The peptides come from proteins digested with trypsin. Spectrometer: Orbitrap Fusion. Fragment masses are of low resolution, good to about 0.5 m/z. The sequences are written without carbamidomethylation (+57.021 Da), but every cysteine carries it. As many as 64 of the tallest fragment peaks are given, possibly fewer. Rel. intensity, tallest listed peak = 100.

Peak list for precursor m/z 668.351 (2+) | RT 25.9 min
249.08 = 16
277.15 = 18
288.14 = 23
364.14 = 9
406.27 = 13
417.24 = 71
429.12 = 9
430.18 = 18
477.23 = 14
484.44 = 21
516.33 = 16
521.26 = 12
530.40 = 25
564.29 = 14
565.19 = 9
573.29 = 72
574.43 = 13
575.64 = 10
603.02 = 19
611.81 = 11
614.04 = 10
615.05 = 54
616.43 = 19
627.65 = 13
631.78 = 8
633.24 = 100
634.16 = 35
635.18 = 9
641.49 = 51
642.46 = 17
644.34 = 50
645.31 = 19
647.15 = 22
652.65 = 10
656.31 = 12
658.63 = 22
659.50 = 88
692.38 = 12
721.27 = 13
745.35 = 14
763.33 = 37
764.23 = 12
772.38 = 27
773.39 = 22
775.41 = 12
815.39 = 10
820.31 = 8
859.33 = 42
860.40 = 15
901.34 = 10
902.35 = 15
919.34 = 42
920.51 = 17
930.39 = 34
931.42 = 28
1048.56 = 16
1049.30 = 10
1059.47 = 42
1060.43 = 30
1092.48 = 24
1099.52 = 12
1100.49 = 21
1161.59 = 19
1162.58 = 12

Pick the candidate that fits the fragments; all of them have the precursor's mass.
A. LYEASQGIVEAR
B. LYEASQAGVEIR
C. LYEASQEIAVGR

Candidate B. A count of matched b and y ions gives 14 for A, 22 for B and 14 for C.

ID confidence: high
Fragment matches: 659.50 prec-H2O++, 573.29 y5, 417.24 y3, 644.34 y6, 859.33 y8, 1059.47 y10, 919.34 b9, 763.33 b7, 930.39 y9, 1060.43 y10 iso1, 772.38 y7, 530.40 y10++, 288.14 y2, 1161.59 b11, 645.31 y6 iso1, 277.15 b2, 430.18 y8++, 920.51 b9 iso1, 516.33 y4, 249.08 a2, 1048.56 b10, 860.40 y8 iso1, 902.35 b9-NH3, 564.29 b5, 477.23 b4, 745.35 b7-H2O, 574.43 y5 iso1, 406.27 b3, 764.23 b7 iso1, 1162.58 b11 iso1, 692.38 b6, 611.81 y11++, 901.34 b9-H2O, 820.31 b8